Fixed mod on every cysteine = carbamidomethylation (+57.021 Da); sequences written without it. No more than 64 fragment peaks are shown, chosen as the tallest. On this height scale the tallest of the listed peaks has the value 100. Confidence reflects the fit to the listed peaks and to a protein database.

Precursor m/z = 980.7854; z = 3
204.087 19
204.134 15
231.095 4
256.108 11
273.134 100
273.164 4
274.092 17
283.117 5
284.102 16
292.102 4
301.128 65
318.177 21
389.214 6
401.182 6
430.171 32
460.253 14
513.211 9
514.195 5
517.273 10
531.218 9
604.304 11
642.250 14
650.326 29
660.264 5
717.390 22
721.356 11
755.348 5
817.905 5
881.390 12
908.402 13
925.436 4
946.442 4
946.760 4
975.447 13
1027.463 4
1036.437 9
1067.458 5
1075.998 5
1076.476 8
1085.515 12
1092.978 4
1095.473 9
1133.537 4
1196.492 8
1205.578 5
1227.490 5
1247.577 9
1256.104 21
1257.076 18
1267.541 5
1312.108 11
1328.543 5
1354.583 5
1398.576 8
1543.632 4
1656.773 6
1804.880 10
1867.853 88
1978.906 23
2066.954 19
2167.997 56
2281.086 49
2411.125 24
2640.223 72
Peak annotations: 204.134: y2 +GK; 318.177: y3 +N; 389.214: y4 +A; 460.253: y5 +A; 517.273: y6 +G; 604.304: y7 +S; 717.390: y8 +L; 1867.853: y19; 2066.954: y21 +AQ; 2167.997: y22 +T; 2281.086: y23 +I; 1205.578: y24^2 +E; 1256.104: y25^2 +T; 2640.223: y26 +E; 301.128: b2 +NW; 430.171: b3 +E; 531.218: b4 +T; 660.264: b5 +E; 925.436: y19-18^2; 1978.906: y20-17; 1075.998: y22-17^2; 1247.577: y25-17^2; 283.117: b2-18; 284.102: b2-17; 513.211: b4-18; 514.195: b4-17; 642.250: b5-18; 881.390: b16-18^2; 273.134: a2; 231.095: int. ET
Peptide: NWETEITAQPDGGKTENCAVLSGAANGK and a sodium ion in place of a proton (+21.982 Da), position not fixed by the fragments
Estimated probability: 90%
From protein: Tetranectin (CLEC3B, P05452) | Position in protein: 156-183 | Taxon: Homo sapiens

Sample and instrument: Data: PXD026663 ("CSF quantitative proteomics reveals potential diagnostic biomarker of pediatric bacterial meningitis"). The sample was sourced from Homo sapiens. Conditions of this sample: material: cerebrospinal fluid. The digest was prepared with trypsin. Which instrument? Q Exactive. Fragment peaks have been charge-reduced to 1+ wherever their charge could be determined.